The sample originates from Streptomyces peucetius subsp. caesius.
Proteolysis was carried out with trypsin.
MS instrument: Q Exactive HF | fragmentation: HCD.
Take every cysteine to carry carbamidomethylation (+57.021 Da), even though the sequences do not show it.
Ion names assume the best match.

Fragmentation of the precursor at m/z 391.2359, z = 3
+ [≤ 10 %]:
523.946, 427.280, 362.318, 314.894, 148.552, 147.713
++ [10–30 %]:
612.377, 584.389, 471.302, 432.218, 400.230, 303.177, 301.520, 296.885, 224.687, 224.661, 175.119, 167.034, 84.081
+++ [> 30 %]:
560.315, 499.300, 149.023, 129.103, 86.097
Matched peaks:
immonium K-NH3: 84.08
immonium L/I: 86.10
y1: 175.12
y2: 303.18
b4: 400.23
y3: 432.22
a5: 471.30
b5: 499.30
y4: 560.32
a6: 584.39
b6: 612.38
Best candidate: ARATVIKEQR
Probability: 99%
Could also be: none in contention
PTMs: none | Molecular formula: C49H90N18O15 | Precursor error: +2.2 ppm | Explained intensity: 52% | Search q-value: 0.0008